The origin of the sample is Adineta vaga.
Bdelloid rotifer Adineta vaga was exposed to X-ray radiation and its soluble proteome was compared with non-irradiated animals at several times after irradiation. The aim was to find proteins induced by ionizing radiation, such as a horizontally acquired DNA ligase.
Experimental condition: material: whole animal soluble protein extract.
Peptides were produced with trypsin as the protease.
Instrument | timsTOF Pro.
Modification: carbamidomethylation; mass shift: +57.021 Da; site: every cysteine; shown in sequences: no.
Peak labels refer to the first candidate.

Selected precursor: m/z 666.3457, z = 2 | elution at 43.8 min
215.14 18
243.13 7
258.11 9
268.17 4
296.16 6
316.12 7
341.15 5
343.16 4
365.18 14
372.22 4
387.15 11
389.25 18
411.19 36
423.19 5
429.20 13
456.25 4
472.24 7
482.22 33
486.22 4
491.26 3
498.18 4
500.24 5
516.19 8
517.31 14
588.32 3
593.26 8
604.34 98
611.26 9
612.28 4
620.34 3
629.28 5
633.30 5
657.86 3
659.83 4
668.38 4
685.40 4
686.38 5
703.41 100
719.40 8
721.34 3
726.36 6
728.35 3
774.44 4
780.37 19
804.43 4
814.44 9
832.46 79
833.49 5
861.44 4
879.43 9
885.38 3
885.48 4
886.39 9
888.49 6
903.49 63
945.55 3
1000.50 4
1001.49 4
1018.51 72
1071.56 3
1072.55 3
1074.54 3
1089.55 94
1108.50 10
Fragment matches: 703.41 y(6) | 604.34 y(5) | 832.46 y(7) | 903.49 y(8) | 411.19 b(4)-H2O | 482.22 b(5)-H2O | 389.25 y(3) | 215.14 LT internal | 517.31 y(4) | 429.20 b(4) | 611.26 b(6)-H2O | 814.44 y(7)-H2O | 472.24 a(5) | 686.38 y(6)-NH3 | 500.24 b(5) | 629.28 b(6) | 685.40 y(6)-H2O | 885.48 y(8)-H2O | 372.22 y(3)-NH3 | 728.35 b(7)
Proposed sequence: EVAEAEVSQLTR
ID confidence: confident, 99%
Mods: none
Error: +3.0 ppm
Cleavages seen: 6 of 11
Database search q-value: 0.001
Residues the ladder does not order: E1-E4, L10-R12